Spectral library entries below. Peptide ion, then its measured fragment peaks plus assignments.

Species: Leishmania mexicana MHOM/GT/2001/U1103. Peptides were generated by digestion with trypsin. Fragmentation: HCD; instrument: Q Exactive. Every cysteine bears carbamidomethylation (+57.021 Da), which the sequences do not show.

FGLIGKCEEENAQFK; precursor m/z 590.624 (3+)
pic 183.149 / 616
pic 185.129 / 143
pic 186.124 / 836
pic 199.180 / 229
pic 200.103 / 229
pic 205.097 / 943 b2+
pic 211.144 / 149
pic 212.103 / 208
pic 213.087 / 325
pic 223.155 / 633
pic 241.082 / 139
pic 251.150 / 675
pic 260.197 / 146
pic 270.108 / 318
pic 276.170 / 146 y2-H2O+
pic 290.081 / 325
pic 294.181 / 999 y2+
pic 314.144 / 188 internal NAQ
pic 318.181 / 522 b3+
pic 325.151 / 252
pic 332.207 / 921
pic 346.153 / 85 internal GKC
pic 350.218 / 956
pic 363.199 / 195
pic 370.245 / 84
pic 372.188 / 196
pic 404.228 / 194 y3-H2O+
pic 405.214 / 414 y3-NH3+
pic 419.123 / 250 internal CEE
pic 422.239 / 230 y3+
pic 426.161 / 150
pic 454.265 / 131
pic 459.294 / 226
pic 478.226 / 250
pic 493.276 / 424 y4+
pic 516.293 / 151
pic 530.331 / 210
pic 561.314 / 836
pic 582.324 / 197
pic 607.319 / 466 y5+
pic 631.377 / 821
pic 641.787 / 221 y10++
pic 670.302 / 204 y11++
pic 671.314 / 192
pic 676.331 / 486
pic 677.325 / 139
pic 684.367 / 304
pic 718.344 / 179 y6-H2O+
pic 733.251 / 159
pic 736.362 / 355 y6+
pic 744.463 / 299
pic 830.414 / 167
pic 841.515 / 802
pic 856.493 / 86
pic 865.404 / 423 y7+
pic 866.455 / 174
pic 867.447 / 376
pic 884.492 / 278
pic 994.441 / 383 y8+
pic 1046.415 / 131
pic 1136.472 / 156 y9-H2O+
pic 1137.451 / 222 y9-NH3+
pic 1154.480 / 894 y9+
pic 1339.602 / 249 y11+
Chance of being right: 99%

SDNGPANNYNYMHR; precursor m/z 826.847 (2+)
pic 185.165 / 186
pic 186.124 / 80
pic 213.160 / 199
pic 223.155 / 156
pic 224.103 / 150
pic 240.134 / 470
pic 251.150 / 168
pic 252.098 / 196
pic 270.072 / 66
pic 272.171 / 204
pic 276.109 / 336
pic 283.141 / 64 internal PAN
pic 285.157 / 62
pic 294.120 / 179
pic 295.149 / 158 y2-NH3+
pic 311.207 / 200
pic 312.178 / 403 y2+
pic 317.218 / 192
pic 323.136 / 64
pic 339.092 / 63
pic 339.204 / 353
pic 385.129 / 433
pic 387.127 / 70
pic 392.158 / 62 internal NNY
pic 443.219 / 359 y3+
pic 455.259 / 345
pic 485.308 / 999
pic 498.214 / 85
pic 526.301 / 64
pic 569.247 / 146
pic 581.329 / 231
pic 596.341 / 191
pic 606.281 / 369 y4+
pic 614.356 / 75
pic 626.326 / 244
pic 697.366 / 237
pic 703.300 / 151 y5-NH3+
pic 720.327 / 540 y5+
pic 768.404 / 211
pic 809.461 / 73
pic 810.445 / 222
pic 866.358 / 74 y6-NH3+
pic 879.483 / 390
pic 883.387 / 569 y6+
pic 950.520 / 160
pic 951.523 / 282
pic 962.480 / 176
pic 997.433 / 629 y7+
pic 1008.401 / 74
pic 1081.562 / 80
pic 1083.560 / 231
pic 1094.448 / 199 y8-NH3+
pic 1111.471 / 560 y8+
pic 1148.550 / 82
pic 1152.589 / 76
pic 1153.594 / 548
pic 1165.485 / 145 y9-NH3+
pic 1182.510 / 291 y9+
pic 1193.486 / 151
pic 1219.575 / 67
pic 1265.684 / 92
pic 1266.680 / 235
pic 1279.567 / 299 y10+
pic 1336.595 / 158 y11+
Chance of being right: 99%

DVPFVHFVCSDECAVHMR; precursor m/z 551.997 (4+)
pic 187.108 / 999 a2+
pic 187.142 / 35
pic 193.108 / 29
pic 201.087 / 29
pic 201.123 / 31
pic 203.066 / 37 internal SD
pic 209.140 / 56 internal VH-CO
pic 215.103 / 101 b2+
pic 215.138 / 29
pic 217.133 / 237 internal PF-CO
pic 219.149 / 95
pic 220.076 / 41 internal CS-CO
pic 220.107 / 39
pic 222.113 / 68 y3++
pic 237.134 / 148 internal VH
pic 241.131 / 33
pic 245.076 / 29 internal DE
pic 245.128 / 214 internal PF
pic 248.069 / 40 internal CS
pic 257.140 / 98 internal HF-CO
pic 269.106 / 72 internal HM
pic 285.135 / 192 internal HF
pic 306.159 / 228 y2+
pic 308.169 / 31 internal AVH
pic 314.666 / 41
pic 344.197 / 60 internal VPF
pic 345.086 / 45 internal CSD-H2O
pic 350.202 / 32
pic 361.220 / 71
pic 363.096 / 74 internal CSD
pic 366.192 / 110
pic 384.203 / 209 internal FVH
pic 412.198 / 105
pic 426.192 / 109 y3-NH3+
pic 442.695 / 38 y7-H2O++
pic 443.218 / 499 y3+
pic 453.263 / 94
pic 481.255 / 261 internal PFVH
pic 531.268 / 34 internal FVHF
pic 542.286 / 298 y4+
pic 545.240 / 41
pic 563.761 / 45
pic 600.329 / 75
pic 613.324 / 329 y5+
pic 628.323 / 188 internal PFVHF
pic 630.341 / 51
pic 632.747 / 37 y10++
pic 686.798 / 43
pic 727.395 / 122 internal PFVHFV
pic 743.336 / 92
pic 746.290 / 39
pic 756.331 / 39 y6-NH3+
pic 773.354 / 316 y6+
pic 845.365 / 31
pic 884.392 / 80 y7-H2O+
pic 887.427 / 32
pic 902.395 / 153 y7+
pic 1017.424 / 117 y8+
pic 1089.481 / 72
pic 1104.455 / 172 y9+
pic 1218.523 / 45
pic 1264.482 / 113 y10+
pic 1363.552 / 74 y11+
pic 1510.628 / 31 y12+
Chance of being right: 99%

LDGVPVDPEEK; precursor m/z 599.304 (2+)
pic 183.113 / 69
pic 183.149 / 15
pic 185.165 / 47
pic 197.129 / 41 internal VP
pic 199.108 / 36 internal PE-CO
pic 201.123 / 146 a2+
pic 213.087 / 28 internal DP
pic 213.159 / 26
pic 226.118 / 54
pic 227.102 / 118 internal PE
pic 229.118 / 407 b2+
pic 240.134 / 43
pic 244.129 / 63
pic 254.113 / 25
pic 258.145 / 154 a3+
pic 268.129 / 21 b3-H2O+
pic 272.125 / 18 internal DGV
pic 276.155 / 207 y2+
pic 283.165 / 21
pic 286.140 / 635 b3+
pic 312.155 / 180 internal PVD
pic 321.192 / 41
pic 339.203 / 190
pic 342.130 / 69 internal DPE
pic 356.145 / 182 internal PEE
pic 357.213 / 171
pic 369.182 / 24
pic 374.156 / 39
pic 387.187 / 77 y3-H2O+
pic 405.198 / 46 y3+
pic 407.204 / 34 y7++
pic 466.230 / 34
pic 471.171 / 47 internal DPEE
pic 484.240 / 67 y4-H2O+
pic 502.250 / 999 y4+
pic 510.255 / 21
pic 538.249 / 62 internal PVDPE
pic 617.277 / 142 y5+
pic 667.292 / 89 internal PVDPEE
pic 685.306 / 20
pic 716.346 / 52 y6+
pic 726.334 / 17
pic 795.386 / 24 y7-H2O+
pic 813.243 / 10
pic 813.398 / 547 y7+
pic 969.488 / 26 y9+
Chance of being right: 99%

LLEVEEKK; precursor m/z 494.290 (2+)
pic 183.077 / 29
pic 183.112 / 117
pic 197.129 / 33
pic 199.162 / 29
pic 199.180 / 999 a2+
pic 201.087 / 75
pic 201.123 / 203 internal EV-CO
pic 209.104 / 30
pic 211.108 / 93 internal EV-H2O
pic 213.087 / 28
pic 215.139 / 402 internal LE-CO
pic 227.175 / 235 b2+
pic 229.118 / 179 internal EV
pic 240.134 / 444
pic 241.082 / 131 internal EE-H2O
pic 241.131 / 65
pic 243.133 / 348 internal LE
pic 244.165 / 54
pic 249.124 / 88
pic 257.160 / 33
pic 257.197 / 66 y2-H2O+
pic 258.144 / 122 y4-H2O++
pic 259.092 / 221 internal EE
pic 272.123 / 25
pic 274.188 / 31
pic 275.208 / 399 y2+
pic 312.119 / 74
pic 330.130 / 27
pic 338.181 / 57
pic 340.151 / 123 internal EVE-H2O
pic 345.225 / 67
pic 356.218 / 71 b3+
pic 358.161 / 165 internal EVE
pic 369.177 / 74 internal EEK-H2O
pic 372.174 / 27
pic 383.156 / 32
pic 386.240 / 198 y3-H2O+
pic 387.189 / 58 internal EEK
pic 404.251 / 152 y3+
pic 416.261 / 236
pic 487.202 / 61 internal EVEE
pic 515.283 / 129 y4-H2O+
pic 527.292 / 28
pic 533.295 / 246 y4+
pic 545.302 / 120
pic 598.339 / 26
pic 600.388 / 57
pic 615.295 / 31
pic 616.342 / 261
pic 628.337 / 61
pic 632.360 / 330 y5+
pic 662.349 / 57
pic 710.308 / 57
pic 713.432 / 29
pic 727.375 / 121
pic 741.420 / 68
pic 743.391 / 196 y6-H2O+
pic 745.385 / 416
pic 759.398 / 92
pic 761.403 / 646 y6+
pic 786.327 / 90
pic 839.351 / 56
pic 856.429 / 57
pic 874.483 / 327 y7+
Chance of being right: 99%